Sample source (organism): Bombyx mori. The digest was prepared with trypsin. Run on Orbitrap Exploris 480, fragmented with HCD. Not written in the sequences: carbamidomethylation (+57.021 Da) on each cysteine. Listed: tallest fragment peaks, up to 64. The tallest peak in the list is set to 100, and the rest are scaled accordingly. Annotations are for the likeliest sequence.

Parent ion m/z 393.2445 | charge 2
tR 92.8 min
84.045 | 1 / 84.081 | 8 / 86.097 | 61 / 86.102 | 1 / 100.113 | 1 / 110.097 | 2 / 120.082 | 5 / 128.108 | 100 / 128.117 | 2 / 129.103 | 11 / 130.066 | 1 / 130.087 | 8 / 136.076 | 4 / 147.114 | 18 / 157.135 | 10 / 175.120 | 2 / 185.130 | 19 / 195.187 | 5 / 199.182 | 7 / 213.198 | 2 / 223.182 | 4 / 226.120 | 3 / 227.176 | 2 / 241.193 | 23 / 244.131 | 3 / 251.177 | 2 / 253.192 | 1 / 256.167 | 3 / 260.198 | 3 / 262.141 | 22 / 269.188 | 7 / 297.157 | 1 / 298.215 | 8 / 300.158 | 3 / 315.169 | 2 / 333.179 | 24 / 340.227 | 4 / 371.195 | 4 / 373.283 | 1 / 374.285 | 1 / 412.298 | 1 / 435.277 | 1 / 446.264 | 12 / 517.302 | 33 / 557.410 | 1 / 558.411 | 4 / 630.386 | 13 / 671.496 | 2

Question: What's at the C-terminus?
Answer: K (lysine).

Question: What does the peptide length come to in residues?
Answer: The peptide is 7 residues long.

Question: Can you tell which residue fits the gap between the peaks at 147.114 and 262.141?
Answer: Gap of 115.027 observed, consistent with residue mass 115.027 for aspartate (D).

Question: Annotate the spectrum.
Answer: 147.114 [y(1) +K], 262.141 [y(2) +D], 333.179 [y(3) +A], 446.264 [y(4) +L], 517.302 [y(5) +A], 630.386 [y(6) +L], 269.188 [b(2) +(+42.01)-LL], 340.227 [b(3) +A], 129.103 [y(1)-H2O], 130.087 [y(1)-NH3], 244.131 [y(2)-H2O], 315.169 [y(3)-H2O], 251.177 [b(2)-H2O], 128.108 [a(1)], 241.193 [a(2)], 157.135 [internal LA-CO], 185.130 [internal LA], 256.167 [internal ALA], 298.215 [internal LAL], 300.158 [internal LAD], 371.195 [internal ALAD], 84.081 [imm. K-NH3], 86.097 [imm. L/I]

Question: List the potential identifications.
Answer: (+42.01)-LLALADK - 0.90

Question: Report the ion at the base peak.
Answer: m/z 128.108, ion a(1), the first residue (L), charge 1+, minus CO.

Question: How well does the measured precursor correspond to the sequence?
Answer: The calculated value is m/z 393.2420, and the resulting error is +6.3 ppm.

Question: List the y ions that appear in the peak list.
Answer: y1, y2, y3, y4, y5 and y6.